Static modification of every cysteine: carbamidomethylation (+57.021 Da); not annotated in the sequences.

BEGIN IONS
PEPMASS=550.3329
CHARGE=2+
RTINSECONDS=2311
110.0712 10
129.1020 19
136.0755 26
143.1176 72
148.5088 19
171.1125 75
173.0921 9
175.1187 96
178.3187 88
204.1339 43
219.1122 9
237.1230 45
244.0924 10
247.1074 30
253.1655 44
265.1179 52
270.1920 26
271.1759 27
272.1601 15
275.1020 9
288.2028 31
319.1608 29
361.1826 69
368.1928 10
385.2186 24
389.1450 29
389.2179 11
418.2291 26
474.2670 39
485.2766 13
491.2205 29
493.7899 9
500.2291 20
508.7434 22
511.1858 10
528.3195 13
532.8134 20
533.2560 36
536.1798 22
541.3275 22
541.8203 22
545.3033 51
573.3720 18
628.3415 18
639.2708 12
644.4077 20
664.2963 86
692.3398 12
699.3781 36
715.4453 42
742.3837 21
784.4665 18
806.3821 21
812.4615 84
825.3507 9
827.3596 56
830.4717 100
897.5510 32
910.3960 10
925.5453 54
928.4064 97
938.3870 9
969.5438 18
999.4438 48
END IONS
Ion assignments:
m/z 175.1187: y1 +R
m/z 288.2028: y2 +L
m/z 573.3720: y5 +TAL
m/z 644.4077: y6 +A
m/z 715.4453: y7 +A
m/z 830.4717: y8 +D
m/z 493.7899: y9(2+) +R
m/z 270.1920: b2 +LR
m/z 385.2186: b3 +D
m/z 628.3415: b6 +AAT
m/z 699.3781: b7 +A
m/z 812.4615: b8 +L
m/z 925.5453: b9 +L
m/z 271.1759: y2-NH3
m/z 969.5438: y9-NH3
m/z 485.2766: y9-NH3(2+)
m/z 253.1655: b2-NH3
m/z 368.1928: b3-NH3
m/z 784.4665: a8
m/z 897.5510: a9
m/z 541.3275: prec-H2O(2+)
m/z 541.8203: prec-NH3(2+)
Proposed peptide: LRDAATALLR
Confidence in the match: 95%
Theoretical neutral mass: 1098.6509 Da
Neutral mass: 1098.651 Da
Likely also present: VATYMDVDGK/2 at m/z 549.76, with b2 171.1125, y2 204.1339, b3 272.1601, y3 319.1608, y4 418.2291, y5 533.2560, y6 664.2963, y7 827.3596, y8 928.4064, y9 999.4438

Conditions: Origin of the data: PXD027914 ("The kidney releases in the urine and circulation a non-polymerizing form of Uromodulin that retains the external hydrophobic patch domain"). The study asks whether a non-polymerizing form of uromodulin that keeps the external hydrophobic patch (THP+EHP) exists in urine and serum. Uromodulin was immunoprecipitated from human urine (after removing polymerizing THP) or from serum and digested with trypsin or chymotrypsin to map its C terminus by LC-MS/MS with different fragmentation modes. The sample: organism: Homo sapiens; method: Orbitrap Fusion Lumos, trypsin digest, EThcD. For digestion, trypsin was used. How were the ions fragmented? By HCD.